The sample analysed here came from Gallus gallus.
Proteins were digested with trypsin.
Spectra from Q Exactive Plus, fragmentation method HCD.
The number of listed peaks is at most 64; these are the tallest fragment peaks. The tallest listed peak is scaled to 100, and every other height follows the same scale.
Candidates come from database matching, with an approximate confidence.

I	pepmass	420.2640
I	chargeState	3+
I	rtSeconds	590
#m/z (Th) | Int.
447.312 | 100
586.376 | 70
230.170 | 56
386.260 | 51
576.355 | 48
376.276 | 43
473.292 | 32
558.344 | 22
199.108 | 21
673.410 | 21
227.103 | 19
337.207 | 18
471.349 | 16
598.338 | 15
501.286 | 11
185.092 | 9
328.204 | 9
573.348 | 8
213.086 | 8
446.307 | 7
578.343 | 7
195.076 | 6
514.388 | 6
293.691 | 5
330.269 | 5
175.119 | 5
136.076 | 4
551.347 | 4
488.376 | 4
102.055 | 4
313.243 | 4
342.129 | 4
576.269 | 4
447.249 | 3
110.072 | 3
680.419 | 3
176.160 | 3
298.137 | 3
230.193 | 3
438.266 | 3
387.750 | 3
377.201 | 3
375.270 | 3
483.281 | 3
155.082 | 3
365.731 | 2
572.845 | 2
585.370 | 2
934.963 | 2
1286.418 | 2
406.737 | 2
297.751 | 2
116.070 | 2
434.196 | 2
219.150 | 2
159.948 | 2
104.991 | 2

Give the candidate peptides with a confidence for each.
#1 IK[TMT6plex]DPEAK[TMT6plex] [high, 99%]

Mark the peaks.
447.312 = y2, 586.376 = b3, 230.170 = intact tag, 576.355 = y3, 376.276 = y1, 473.292 = int(K[TMT6plex]D), 558.344 = y3-H2O, 199.108 = int(PE-CO), 673.410 = y4, 227.103 = int(PE), 337.207 = y4(2+), 471.349 = b2, 185.092 = int(DP-CO), 328.204 = y4-H2O(2+), 573.348 = y6(2+), 213.086 = int(DP), 293.691 = b3(2+), 102.055 = E immonium, 342.129 = int(DPE), 298.137 = int(PEA), 406.737 = b5(2+)

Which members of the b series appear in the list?
b2, b3 and b5.